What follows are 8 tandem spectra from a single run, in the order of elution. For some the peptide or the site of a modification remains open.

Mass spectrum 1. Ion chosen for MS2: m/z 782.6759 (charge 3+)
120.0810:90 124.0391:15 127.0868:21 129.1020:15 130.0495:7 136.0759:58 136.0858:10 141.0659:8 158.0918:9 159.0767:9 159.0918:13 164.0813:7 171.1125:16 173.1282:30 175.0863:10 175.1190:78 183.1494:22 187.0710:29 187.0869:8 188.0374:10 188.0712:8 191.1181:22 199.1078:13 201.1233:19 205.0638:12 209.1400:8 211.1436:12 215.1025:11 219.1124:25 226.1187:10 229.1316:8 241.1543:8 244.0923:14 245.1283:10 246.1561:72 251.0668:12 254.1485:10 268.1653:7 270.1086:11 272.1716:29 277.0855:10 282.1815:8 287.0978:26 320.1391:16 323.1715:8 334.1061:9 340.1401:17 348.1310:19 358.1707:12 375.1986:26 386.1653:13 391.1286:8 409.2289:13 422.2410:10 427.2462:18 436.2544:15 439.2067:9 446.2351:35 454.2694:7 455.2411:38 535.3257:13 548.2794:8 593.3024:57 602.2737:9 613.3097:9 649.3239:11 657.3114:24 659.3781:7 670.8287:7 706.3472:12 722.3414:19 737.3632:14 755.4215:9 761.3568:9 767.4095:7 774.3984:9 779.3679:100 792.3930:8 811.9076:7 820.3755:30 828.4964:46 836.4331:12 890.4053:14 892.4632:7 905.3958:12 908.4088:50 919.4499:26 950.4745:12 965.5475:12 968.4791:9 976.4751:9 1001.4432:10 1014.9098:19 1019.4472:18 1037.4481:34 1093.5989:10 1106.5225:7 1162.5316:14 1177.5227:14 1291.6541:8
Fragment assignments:
ion	m/z
y1 +R	175.1190
y2 +A	246.1561
y3 +E	375.1986
y4 +A	446.2351
y5 +F	593.3024
y6 +E	722.3414
y7 +G	779.3679
y8 +E	908.4088
y9 +E	1037.4481
b2 +AF	219.1124
b4 +VH	455.2411
b5 +W[Oxidation]	657.3114
b6 +Y	820.3755
b7 +V	919.4499
b8 +G	976.4751
b10 +EG	1162.5316
y1-NH3	158.0918
y2-NH3	229.1316
y3-NH3	358.1707
y7-H2O	761.3568
y8-H2O	890.4053
y9-H2O	1019.4472
a2	191.1181
a4	427.2462
int GE-CO	159.0767
int GE	187.0710
int GM[Oxidation]	205.0638
int GEG	244.0923
int M[Oxidation]E	277.0855
int EGM[Oxidation]	334.1061
int HW[Oxidation]	340.1401
int GEGM[Oxidation]	391.1286
int VHW[Oxidation]	439.2067
int VHW[Oxidation]Y	602.2737
imm. F	120.0810
imm. Y	136.0759
imm. W	159.0918
Matches: {"AFVHW[Oxidation]YVGEGM[Oxidation]EEGEFAEAR": 0.75}

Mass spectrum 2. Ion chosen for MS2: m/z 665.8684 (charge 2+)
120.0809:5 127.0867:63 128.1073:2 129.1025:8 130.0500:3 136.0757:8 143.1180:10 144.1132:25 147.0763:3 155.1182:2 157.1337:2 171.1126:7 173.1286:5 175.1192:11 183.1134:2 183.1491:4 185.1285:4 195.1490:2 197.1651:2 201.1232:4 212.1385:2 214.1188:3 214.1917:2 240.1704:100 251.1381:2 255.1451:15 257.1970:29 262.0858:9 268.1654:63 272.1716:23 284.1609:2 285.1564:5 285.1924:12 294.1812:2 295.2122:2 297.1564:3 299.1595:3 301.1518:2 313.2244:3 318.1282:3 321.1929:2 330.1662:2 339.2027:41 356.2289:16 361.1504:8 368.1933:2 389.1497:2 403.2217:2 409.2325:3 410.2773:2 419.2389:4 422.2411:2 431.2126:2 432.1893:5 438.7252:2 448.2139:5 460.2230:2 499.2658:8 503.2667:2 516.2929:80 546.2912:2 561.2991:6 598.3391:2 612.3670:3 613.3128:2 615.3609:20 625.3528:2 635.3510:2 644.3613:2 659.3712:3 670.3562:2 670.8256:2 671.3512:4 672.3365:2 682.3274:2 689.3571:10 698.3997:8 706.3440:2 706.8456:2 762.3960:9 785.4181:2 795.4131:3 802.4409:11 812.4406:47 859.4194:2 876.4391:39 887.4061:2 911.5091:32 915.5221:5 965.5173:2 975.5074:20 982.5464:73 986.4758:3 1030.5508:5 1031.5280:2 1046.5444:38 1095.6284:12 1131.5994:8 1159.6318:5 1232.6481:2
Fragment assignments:
ion	m/z
y1 +R	175.1192
y2 +P	272.1716
y3 +F	419.2389
y4 +P	516.2929
y5 +V	615.3609
y6 +M[Oxidation]	762.3960
y7 +N	876.4391
y7++	438.7252
y8 +V	975.5074
y9 +A	1046.5444
y10 +L	1159.6318
b2 +K[Carbamyl]L	285.1924
b3 +A	356.2289
y2-NH3	255.1451
y4-NH3	499.2658
y5-NH3	598.3391
y6-CH4SO	698.3997
y7-CH4SO	812.4406
y7-NH3	859.4194
y8-CH4SO	911.5091
y9-CH4SO	982.5464
y10-CH4SO	1095.6284
b2-NH3	268.1654
b3-NH3	339.2027
a1	144.1132
a2	257.1970
int AV-CO	143.1180
int LA-CO	157.1337
int AV	171.1126
int LA	185.1285
int VN	214.1188
int NM[Oxidation]	262.0858
int AVN	285.1564
int AVNM[Oxidation]	432.1893
int VNM[Oxidation]V	460.2230
imm. F	120.0809
Matches: {"K[Carbamyl]LAVNM[Oxidation]VPFPR": 0.90}
Modifications: carbamylation on K1 and oxidation on M6
Bond coverage: 10 of 10

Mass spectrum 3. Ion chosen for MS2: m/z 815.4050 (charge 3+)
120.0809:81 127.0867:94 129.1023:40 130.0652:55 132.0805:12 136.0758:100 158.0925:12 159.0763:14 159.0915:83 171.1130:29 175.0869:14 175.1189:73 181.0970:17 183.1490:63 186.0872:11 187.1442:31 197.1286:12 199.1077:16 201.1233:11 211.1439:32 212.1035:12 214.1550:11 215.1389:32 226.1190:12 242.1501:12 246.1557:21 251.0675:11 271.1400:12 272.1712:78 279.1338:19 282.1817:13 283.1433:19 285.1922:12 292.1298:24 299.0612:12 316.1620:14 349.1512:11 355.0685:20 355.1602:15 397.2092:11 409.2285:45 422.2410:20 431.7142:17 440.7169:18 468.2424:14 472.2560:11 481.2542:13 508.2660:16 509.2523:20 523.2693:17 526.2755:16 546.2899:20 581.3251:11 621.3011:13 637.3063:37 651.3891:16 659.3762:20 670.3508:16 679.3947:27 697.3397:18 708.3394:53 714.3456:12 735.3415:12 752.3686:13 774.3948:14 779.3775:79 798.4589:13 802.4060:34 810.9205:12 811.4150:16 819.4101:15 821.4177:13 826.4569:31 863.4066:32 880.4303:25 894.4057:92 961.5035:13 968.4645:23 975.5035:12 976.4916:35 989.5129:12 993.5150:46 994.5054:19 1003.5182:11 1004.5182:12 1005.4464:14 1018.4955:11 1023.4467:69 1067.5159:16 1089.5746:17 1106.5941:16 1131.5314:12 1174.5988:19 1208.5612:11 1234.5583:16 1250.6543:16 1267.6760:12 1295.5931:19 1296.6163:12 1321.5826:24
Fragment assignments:
ion	m/z
y1 +R	175.1189
y2 +A	246.1557
y5 +NNY	637.3063
y6 +A	708.3394
y7 +A	779.3775
y8 +D	894.4057
y9 +E	1023.4467
b2 +QL	242.1501
b4 +FH	526.2755
b6 +PE	752.3686
b7 +Q	880.4303
b7++	440.7169
b8 +L	993.5150
b9 +I	1106.5941
b11 +SG	1250.6543
b18++	1018.4955
y1-NH3	158.0925
y9-H2O	1005.4464
y11-NH3	1234.5583
y12-NH3	1321.5826
b4-H2O	508.2660
b4-NH3	509.2523
b6-NH3	735.3415
b7-NH3	863.4066
b7-H2O++	431.7142
b8-H2O	975.5035
b8-NH3	976.4916
b9-NH3	1089.5746
a2	214.1550
int AN	186.0872
int IS	201.1233
int SGK[Carbamyl]	316.1620
int NYA	349.1512
int PEQ	355.1602
int PEQL	468.2424
int PEQLI	581.3251
imm. F	120.0809
imm. Y	136.0758
Matches: {"QLFHPEQLISGK[Carbamyl]EDAANNYAR": 0.90}
Modifications: carbamylation on K12
Bond coverage: 15 of 20

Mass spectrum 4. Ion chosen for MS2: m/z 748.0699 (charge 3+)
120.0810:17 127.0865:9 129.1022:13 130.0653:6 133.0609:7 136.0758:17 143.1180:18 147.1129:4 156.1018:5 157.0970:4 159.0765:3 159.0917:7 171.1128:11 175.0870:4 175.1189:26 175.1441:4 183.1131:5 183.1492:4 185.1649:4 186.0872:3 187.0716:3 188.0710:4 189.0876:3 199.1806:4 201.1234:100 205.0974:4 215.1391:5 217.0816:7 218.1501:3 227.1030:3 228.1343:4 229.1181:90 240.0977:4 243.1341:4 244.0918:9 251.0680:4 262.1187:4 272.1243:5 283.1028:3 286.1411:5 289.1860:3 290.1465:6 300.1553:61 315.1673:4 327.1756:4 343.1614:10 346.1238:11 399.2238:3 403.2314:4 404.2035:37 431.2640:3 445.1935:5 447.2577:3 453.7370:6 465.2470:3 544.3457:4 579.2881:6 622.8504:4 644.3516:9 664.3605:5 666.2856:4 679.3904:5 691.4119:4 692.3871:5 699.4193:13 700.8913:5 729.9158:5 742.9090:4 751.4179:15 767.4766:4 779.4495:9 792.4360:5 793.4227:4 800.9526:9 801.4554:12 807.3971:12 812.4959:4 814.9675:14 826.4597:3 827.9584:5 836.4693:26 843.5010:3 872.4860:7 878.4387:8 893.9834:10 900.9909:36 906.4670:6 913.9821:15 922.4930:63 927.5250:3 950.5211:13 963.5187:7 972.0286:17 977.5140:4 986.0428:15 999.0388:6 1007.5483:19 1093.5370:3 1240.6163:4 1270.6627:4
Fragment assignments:
ion	m/z
y1 +R	175.1189
y7	843.5010
y11++	644.3516
y12++ +I	700.8913
y13++ +T	751.4179
y14++ +V	800.9526
y15++ +A	836.4693
y16++ +D	893.9834
y17++ +G	922.4930
y18++ +V	972.0286
y19++ +A	1007.5483
b2 +DI	229.1181
b3 +A	300.1553
b4 +V	399.2238
y11-NH3	1270.6627
y13-NH3++	742.9090
y14-NH3++	792.4360
y15-NH3++	827.9584
y17-NH3++	913.9821
y18-NH3++	963.5187
y19-NH3++	999.0388
a2	201.1234
int VG-CO	129.1022
int AV-CO	143.1180
int VG	157.0970
int DA-CO	159.0765
int AV	171.1128
int GQ	186.0872
int DA	187.0716
int TI	215.1391
int AVG	228.1343
int GDA	244.0918
int VGD	272.1243
int DAV	286.1411
int AVGD	343.1614
y14++ M+1	801.4554
Matches: {"DIAVGDAVTIGQCRPLSK[+43.0058]TVR": 0.30}

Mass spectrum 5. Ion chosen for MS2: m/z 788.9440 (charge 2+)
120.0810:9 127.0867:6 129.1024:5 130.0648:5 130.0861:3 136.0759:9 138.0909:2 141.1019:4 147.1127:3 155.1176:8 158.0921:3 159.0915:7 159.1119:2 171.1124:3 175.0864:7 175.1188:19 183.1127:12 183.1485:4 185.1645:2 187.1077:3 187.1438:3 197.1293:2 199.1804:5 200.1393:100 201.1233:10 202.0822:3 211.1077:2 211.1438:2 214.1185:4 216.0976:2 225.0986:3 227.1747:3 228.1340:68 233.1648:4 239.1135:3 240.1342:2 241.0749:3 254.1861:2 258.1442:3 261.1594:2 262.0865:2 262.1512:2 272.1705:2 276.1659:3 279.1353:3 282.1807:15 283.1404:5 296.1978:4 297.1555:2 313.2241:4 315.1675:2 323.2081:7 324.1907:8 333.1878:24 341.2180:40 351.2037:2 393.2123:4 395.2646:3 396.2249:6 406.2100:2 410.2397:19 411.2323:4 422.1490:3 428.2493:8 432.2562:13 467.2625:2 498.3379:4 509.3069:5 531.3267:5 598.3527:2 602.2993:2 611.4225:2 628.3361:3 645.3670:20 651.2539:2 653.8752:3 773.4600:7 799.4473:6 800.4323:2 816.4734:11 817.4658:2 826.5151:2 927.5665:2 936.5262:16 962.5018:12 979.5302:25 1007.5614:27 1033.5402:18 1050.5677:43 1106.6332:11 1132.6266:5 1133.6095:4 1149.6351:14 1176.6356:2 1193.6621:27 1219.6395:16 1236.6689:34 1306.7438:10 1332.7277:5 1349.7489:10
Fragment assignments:
ion	m/z
y1 +R	175.1188
y2 +T	276.1659
y3 +G	333.1878
y4 +V	432.2562
y5 +V	531.3267
y6 +N	645.3670
y7 +K[Carbamyl]	816.4734
y8 +Y	979.5302
y9 +A	1050.5677
y10 +V	1149.6351
y11 +S	1236.6689
y12 +L	1349.7489
b2 +NL	228.1340
b3 +L	341.2180
b4 +S	428.2493
b6 +VA	598.3527
y1-NH3	158.0921
y6-NH3	628.3361
y7-NH3	799.4473
y8-NH3	962.5018
y9-NH3	1033.5402
y11-NH3	1219.6395
y12-NH3	1332.7277
b2-NH3	211.1077
b3-H2O	323.2081
b3-NH3	324.1907
b4-H2O	410.2397
b5-H2O	509.3069
a2	200.1393
a3	313.2241
int SV-CO	159.1119
int VA	171.1124
int LS-H2O	183.1127
int SV	187.1077
int LL-CO	199.1804
int LS	201.1233
int NV	214.1185
int LL	227.1747
int SVA-H2O	240.1342
int SVA	258.1442
int AYK[Carbamyl]	406.2100
imm. Y	136.0759
Matches: {"NLLSVAYK[Carbamyl]NVVGTR": 0.90}
Modifications: carbamylation on K8
Bond coverage: 12 of 13

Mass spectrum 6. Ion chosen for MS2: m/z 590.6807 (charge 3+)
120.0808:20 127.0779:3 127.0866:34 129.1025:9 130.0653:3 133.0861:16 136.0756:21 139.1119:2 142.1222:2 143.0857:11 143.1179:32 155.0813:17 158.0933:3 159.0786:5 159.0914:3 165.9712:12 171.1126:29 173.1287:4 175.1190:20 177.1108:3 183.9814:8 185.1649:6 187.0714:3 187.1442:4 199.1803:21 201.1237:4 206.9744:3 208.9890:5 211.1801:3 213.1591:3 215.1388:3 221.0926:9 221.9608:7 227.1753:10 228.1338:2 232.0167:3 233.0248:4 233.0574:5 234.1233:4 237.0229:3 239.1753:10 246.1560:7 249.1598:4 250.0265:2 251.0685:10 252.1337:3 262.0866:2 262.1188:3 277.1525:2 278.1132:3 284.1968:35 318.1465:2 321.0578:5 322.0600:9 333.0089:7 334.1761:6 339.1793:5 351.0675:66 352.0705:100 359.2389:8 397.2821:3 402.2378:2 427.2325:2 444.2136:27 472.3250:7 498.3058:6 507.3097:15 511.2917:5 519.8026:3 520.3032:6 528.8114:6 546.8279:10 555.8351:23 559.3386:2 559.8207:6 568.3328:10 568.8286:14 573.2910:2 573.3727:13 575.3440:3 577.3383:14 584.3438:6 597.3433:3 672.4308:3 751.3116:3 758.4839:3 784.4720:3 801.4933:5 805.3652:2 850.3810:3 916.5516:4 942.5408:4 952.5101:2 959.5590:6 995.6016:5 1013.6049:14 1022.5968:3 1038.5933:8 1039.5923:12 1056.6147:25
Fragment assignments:
ion	m/z
y1 +R	175.1190
y2 +A	246.1560
y3 +L	359.2389
y4 +L	472.3250
y5 +T	573.3727
y7 +GK[Carbamyl]	801.4933
y9 +GT	959.5590
y10 +P	1056.6147
y10++	528.8114
y11++ +P	577.3383
b2 +GI	171.1126
b3 +L	284.1968
b4 +L	397.2821
y1-NH3	158.0933
y7-NH3	784.4720
y9-NH3	942.5408
y10-NH3	1039.5923
y10-H2O++	519.8026
y10-NH3++	520.3032
y11-H2O++	568.3328
y11-NH3++	568.8286
a2	143.1179
int GPP	252.1337
int YGP	318.1465
int LYG	334.1761
imm. Y	136.0756
Matches: {"GILLYGPPGTGK[Carbamyl]TLLAR": 0.90}
Modifications: carbamylation on K12
Bond coverage: 12 of 16

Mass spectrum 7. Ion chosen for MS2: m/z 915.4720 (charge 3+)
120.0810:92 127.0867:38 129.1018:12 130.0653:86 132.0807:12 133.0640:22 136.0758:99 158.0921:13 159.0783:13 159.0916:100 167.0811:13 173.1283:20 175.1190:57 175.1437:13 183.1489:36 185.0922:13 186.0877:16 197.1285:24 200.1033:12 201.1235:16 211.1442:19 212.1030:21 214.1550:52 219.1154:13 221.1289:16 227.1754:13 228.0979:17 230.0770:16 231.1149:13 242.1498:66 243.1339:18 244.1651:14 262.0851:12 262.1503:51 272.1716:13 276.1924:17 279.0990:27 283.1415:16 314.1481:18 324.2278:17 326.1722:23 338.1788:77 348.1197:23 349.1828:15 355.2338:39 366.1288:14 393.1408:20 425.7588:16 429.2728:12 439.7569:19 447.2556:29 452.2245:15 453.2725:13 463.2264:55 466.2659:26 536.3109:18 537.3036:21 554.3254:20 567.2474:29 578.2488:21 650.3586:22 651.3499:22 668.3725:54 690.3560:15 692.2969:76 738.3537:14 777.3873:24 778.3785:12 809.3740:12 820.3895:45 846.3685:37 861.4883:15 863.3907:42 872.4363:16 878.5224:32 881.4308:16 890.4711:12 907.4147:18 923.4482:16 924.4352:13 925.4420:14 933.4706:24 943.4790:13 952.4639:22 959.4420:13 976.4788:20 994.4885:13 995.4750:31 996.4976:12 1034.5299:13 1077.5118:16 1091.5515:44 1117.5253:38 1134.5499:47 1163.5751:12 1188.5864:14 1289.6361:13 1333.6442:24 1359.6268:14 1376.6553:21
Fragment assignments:
ion	m/z
y1 +R	175.1190
y2 +S	262.1503
y3 +S	349.1828
y4 +N	463.2264
y5 +D	578.2488
y6 +N	692.2969
y7 +K[Carbamyl]	863.3907
y8 +I	976.4788
y10 +GT	1134.5499
y13 +GNA	1376.6553
b2 +QL	242.1498
b3 +L	355.2338
b5 +QA	554.3254
b6 +N	668.3725
y1-NH3	158.0921
y7-NH3	846.3685
y8-NH3	959.4420
y10-NH3	1117.5253
y13-NH3	1359.6268
y17-NH3++	925.4420
b4-NH3	466.2659
b5-NH3	537.3036
b6-H2O	650.3586
b6-NH3	651.3499
b8-NH3	861.4883
a2	214.1550
int ANP	283.1415
int QAN	314.1481
int PIL	324.2278
int PILE	453.2725
imm. F	120.0810
Matches: {"QLLQANPILETFGNAGTIK[Carbamyl]NDNSSR": 0.90}
Modifications: carbamylation on K19
Bond coverage: 14 of 24

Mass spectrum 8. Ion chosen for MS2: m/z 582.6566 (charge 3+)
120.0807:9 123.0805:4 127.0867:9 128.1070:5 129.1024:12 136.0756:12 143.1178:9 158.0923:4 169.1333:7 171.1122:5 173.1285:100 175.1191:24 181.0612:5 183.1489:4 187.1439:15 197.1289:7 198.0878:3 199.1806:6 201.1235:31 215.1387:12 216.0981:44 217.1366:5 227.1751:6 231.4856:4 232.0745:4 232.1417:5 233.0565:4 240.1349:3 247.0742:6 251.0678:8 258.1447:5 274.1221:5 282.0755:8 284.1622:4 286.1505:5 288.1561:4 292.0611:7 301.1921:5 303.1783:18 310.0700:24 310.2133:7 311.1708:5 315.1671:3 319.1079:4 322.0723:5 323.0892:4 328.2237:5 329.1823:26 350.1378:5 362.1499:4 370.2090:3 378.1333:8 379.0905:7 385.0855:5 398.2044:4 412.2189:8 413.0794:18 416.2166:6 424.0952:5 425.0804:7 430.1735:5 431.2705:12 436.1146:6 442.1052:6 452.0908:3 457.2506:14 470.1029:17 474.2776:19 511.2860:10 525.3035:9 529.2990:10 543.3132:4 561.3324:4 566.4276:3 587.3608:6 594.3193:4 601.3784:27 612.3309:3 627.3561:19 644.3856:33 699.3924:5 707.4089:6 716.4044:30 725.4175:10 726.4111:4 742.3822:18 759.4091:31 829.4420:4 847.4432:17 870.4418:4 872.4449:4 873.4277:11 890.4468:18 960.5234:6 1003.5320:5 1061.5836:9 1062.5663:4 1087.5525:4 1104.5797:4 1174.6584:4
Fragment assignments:
ion	m/z
y1 +R	175.1191
y2 +Q	303.1783
y3 +K[Carbamyl]	474.2776
y4 +L	587.3608
y5 +G	644.3856
y6 +D	759.4091
y7 +M	890.4468
y8 +L	1003.5320
y9 +T	1104.5797
b2 +TV	201.1235
b3 +S	288.1561
b4 +Q	416.2166
b5 +L	529.2990
y1-NH3	158.0923
y2-NH3	286.1505
y3-NH3	457.2506
y5-NH3	627.3561
y6-NH3	742.3822
y7-H2O	872.4449
y7-NH3	873.4277
y9-NH3	1087.5525
b4-H2O	398.2044
b5-H2O	511.2860
b7-H2O	725.4175
b7-NH3	726.4111
a2	173.1285
int GL-CO	143.1178
int GL	171.1122
int LT-CO	187.1439
int LT-H2O	197.1289
int SQ-H2O	198.0878
int LL-CO	199.1806
int LT	215.1387
int SQ	216.0981
int LL	227.1751
int MD	247.0742
int LLT-H2O	310.2133
int SQL-H2O	311.1708
int VSQ	315.1671
int LLT	328.2237
int SQL	329.1823
Matches: {"TVSQLLTLMDGLK[Carbamyl]QR": 0.90}
Modifications: carbamylation on K13
Bond coverage: 13 of 14

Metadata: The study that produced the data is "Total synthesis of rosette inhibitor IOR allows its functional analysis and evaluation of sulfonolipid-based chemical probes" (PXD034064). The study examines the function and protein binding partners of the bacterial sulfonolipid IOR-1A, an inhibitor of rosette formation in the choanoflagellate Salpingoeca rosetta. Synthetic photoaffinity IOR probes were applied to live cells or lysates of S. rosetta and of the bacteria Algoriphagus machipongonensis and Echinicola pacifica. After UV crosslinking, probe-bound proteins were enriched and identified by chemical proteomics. The protease here was trypsin.